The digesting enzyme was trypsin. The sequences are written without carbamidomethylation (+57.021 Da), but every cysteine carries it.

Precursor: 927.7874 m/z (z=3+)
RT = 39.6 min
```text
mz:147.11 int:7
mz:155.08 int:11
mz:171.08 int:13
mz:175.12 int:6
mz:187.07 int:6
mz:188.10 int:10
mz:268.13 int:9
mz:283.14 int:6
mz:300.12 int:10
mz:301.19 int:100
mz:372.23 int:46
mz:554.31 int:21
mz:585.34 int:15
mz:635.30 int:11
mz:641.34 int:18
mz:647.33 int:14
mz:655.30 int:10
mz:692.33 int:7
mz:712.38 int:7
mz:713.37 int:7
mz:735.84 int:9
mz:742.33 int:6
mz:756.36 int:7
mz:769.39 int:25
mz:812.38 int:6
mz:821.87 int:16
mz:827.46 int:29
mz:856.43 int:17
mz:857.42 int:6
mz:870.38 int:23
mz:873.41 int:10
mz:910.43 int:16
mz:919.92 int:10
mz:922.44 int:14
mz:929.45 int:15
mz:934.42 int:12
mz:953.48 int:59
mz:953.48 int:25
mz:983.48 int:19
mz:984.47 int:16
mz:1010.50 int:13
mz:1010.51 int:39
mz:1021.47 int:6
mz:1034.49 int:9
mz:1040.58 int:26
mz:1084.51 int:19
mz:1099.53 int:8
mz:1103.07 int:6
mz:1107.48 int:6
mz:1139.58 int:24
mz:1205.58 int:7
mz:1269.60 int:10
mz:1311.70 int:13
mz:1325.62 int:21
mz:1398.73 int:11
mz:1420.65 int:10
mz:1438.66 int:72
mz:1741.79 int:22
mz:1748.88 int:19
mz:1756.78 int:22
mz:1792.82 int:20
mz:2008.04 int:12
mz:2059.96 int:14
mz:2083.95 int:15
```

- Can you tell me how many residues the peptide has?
  26 residues in total.

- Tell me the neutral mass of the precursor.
  Applying (m/z − 1.00728) × 3 yields 2780.340 Da.

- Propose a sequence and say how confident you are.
  HKEEMSQLTGQNSGDVNVEINVAPGK
Chance of being right: 99%
Other possibilities: none close

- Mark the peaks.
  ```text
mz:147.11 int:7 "y(1)"
mz:155.08 int:11 "none"
mz:171.08 int:13 "none"
mz:175.12 int:6 "none"
mz:187.07 int:6 "none"
mz:188.10 int:10 "none"
mz:268.13 int:9 "none"
mz:283.14 int:6 "none"
mz:300.12 int:10 "none"
mz:301.19 int:100 "y(3)"
mz:372.23 int:46 "y(4)"
mz:554.31 int:21 "none"
mz:585.34 int:15 "y(6)"
mz:635.30 int:11 "b(11)^2"
mz:641.34 int:18 "none"
mz:647.33 int:14 "none"
mz:655.30 int:10 "b(5)"
mz:692.33 int:7 "b(12)^2"
mz:712.38 int:7 "none"
mz:713.37 int:7 "none"
mz:735.84 int:9 "b(13)^2"
mz:742.33 int:6 "b(6)"
mz:756.36 int:7 "none"
mz:769.39 int:25 "none"
mz:812.38 int:6 "none"
mz:821.87 int:16 "b(15)^2"
mz:827.46 int:29 "y(8)"
mz:856.43 int:17 "none"
mz:857.42 int:6 "none"
mz:870.38 int:23 "b(7)"
mz:873.41 int:10 "none"
mz:910.43 int:16 "none"
mz:919.92 int:10 "b(17)-17^2"
mz:922.44 int:14 "none"
mz:929.45 int:15 "none"
mz:934.42 int:12 "none"
mz:953.48 int:59 "none"
mz:953.48 int:25 "none"
mz:983.48 int:19 "b(8)"
mz:984.47 int:16 "none"
mz:1010.50 int:13 "none"
mz:1010.51 int:39 "none"
mz:1021.47 int:6 "none"
mz:1034.49 int:9 "none"
mz:1040.58 int:26 "y(10)"
mz:1084.51 int:19 "b(9)"
mz:1099.53 int:8 "none"
mz:1103.07 int:6 "none"
mz:1107.48 int:6 "none"
mz:1139.58 int:24 "none"
mz:1205.58 int:7 "b(22)^2"
mz:1269.60 int:10 "b(11)"
mz:1311.70 int:13 "y(13)"
mz:1325.62 int:21 "none"
mz:1398.73 int:11 "y(14)"
mz:1420.65 int:10 "none"
mz:1438.66 int:72 "none"
mz:1741.79 int:22 "b(16)"
mz:1748.88 int:19 "none"
mz:1756.78 int:22 "none"
mz:1792.82 int:20 "none"
mz:2008.04 int:12 "none"
mz:2059.96 int:14 "none"
mz:2083.95 int:15 "b(19)"
```

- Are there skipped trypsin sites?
  The sequence shows 1: after K2.

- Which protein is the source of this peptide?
  Keratin, type I cytoskeletal 9 (KRT9, P35527), residues 292 to 317.